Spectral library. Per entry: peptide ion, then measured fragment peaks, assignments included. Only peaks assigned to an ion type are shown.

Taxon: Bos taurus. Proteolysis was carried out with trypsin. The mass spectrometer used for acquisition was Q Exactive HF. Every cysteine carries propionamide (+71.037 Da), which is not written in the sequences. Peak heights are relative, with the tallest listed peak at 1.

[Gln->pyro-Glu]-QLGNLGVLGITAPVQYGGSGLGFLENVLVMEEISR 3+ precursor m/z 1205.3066
- 262.153|0.123 = y2
- 325.187|0.208 = int. PVQ
- 368.193|0.092 = a4
- 375.231|0.090 = y3
- 396.184|0.259 = b4
- 504.278|0.129 = y4
- 509.272|0.871 = b5
- 549.265|0.205 = b6-NH3
- 566.293|1.000 = b6
- 633.317|0.170 = y5
- 637.367|0.175 = a7
- 665.362|0.701 = b7
- 764.361|0.476 = y6
- 778.443|0.222 = b8
- 835.468|0.210 = b9
- 863.423|0.246 = y7
- 976.516|0.399 = y8
- 1189.619|0.146 = y10
- 1247.626|0.115 = y23²⁺
- 1318.661|0.277 = y11
- 1431.737|0.157 = y12
- 1578.795|0.068 = y13
- 1579.809|0.089 = y13+i
- 1635.827|0.334 = y14
- 2007.017|0.115 = y19
Confidence in the match: 99%

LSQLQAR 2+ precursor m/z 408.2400
- 60.045|0.067 = S immonium
- 84.045|0.111 = Q-NH3 immonium
- 86.097|1.000 = L/I immonium
- 101.071|0.254 = Q immonium
- 173.129|0.206 = a2
- 175.119|0.096 = y1
- 183.113|0.080 = b2-H2O
- 201.124|0.162 = b2
- 216.099|0.054 = int. SQ
- 242.150|0.036 = int. QL
- 246.156|0.051 = y2
- 311.169|0.039 = b3-H2O
- 329.182|0.029 = b3
- 374.214|0.086 = y3
- 487.297|0.202 = y4
- 598.336|0.033 = y5-NH3
- 615.360|0.145 = y5
- 702.387|0.143 = y6
Confidence in the match: 99%

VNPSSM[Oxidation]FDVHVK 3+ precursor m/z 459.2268
- 110.072|0.503 = H immonium
- 120.081|0.474 = F immonium
- 129.102|0.655 = y1-H2O
- 130.086|0.350 = y1-NH3
- 147.113|0.400 = y1
- 186.124|0.252 = a2
- 197.092|0.663 = b2-NH3
- 214.118|0.843 = b2
- 241.658|0.153 = y4²⁺
- 246.181|0.249 = y2
- 372.704|0.128 = y6²⁺
- 383.240|0.304 = y3
- 388.190|0.267 = y10³⁺
- 482.310|0.257 = y4
- 533.252|0.153 = y9²⁺
- 549.781|0.221 = y10-CH4SO²⁺
- 572.778|0.116 = y10-H2O²⁺
- 581.781|1.000 = y10²⁺
- 597.338|0.222 = y5
- 681.255|0.153 = int. PSSM[Oxidation]FD
- 744.399|0.242 = y6
- 914.468|0.268 = y8-CH4SO
- 978.471|0.196 = y8
- 1065.498|0.182 = y9
Confidence in the match: 99%